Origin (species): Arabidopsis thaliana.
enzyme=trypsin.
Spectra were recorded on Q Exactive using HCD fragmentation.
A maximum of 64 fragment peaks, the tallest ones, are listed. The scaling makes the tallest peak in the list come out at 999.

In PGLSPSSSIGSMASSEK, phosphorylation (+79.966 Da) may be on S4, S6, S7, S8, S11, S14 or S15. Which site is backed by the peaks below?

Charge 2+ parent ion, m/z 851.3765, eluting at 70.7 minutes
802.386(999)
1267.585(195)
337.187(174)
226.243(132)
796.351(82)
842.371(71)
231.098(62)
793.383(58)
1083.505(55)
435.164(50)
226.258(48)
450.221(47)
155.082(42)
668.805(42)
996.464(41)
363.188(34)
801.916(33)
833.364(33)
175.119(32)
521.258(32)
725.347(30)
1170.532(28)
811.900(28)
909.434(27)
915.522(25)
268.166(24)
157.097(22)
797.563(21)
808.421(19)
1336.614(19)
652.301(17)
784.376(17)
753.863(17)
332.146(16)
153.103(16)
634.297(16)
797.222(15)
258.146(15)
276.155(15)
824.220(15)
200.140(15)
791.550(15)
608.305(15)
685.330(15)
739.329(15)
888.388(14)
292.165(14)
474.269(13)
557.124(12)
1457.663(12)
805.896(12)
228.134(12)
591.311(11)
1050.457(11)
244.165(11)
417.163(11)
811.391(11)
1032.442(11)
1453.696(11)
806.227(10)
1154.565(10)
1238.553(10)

The evidence from b4 at 435.164, y12 at 1170.532 and y13 at 1267.585 fits S4 and not S6. The assignment to S4 agrees with b4 at 435.164, y12 at 1170.532 and y13 at 1267.585, while the assignment to S7 does not. Putting the modification on S4 matches b4 at 435.164, y10 at 996.464 and y13 at 1267.585; putting it on S8 does not. Modified at S4: PGLS[Phospho]PSSSIGSMASSEK.

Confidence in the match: high, 99%
Interpreted peaks:
b2	155.08
y2-H2O	258.15
b3	268.17
y2	276.16
b4-H3PO4	337.19
y3	363.19
b4	435.16
y4	450.22
y5	521.26
b7-H3PO4	608.31
y13²⁺	634.30
y6	652.30
y14-H3PO4²⁺	668.81
y15-H3PO4²⁺	725.35
y7	739.33
y16-H3PO4²⁺	753.86
y8	796.35
prec-H3PO4²⁺	802.39
b9-H3PO4	808.42
prec-H2O²⁺	842.37
b9-H2O	888.39
y9	909.43
y10	996.46
b11-H2O	1032.44
b11	1050.46
y11	1083.51
y12	1170.53
y13	1267.59
y14-H3PO4	1336.61
b16-H3PO4	1457.66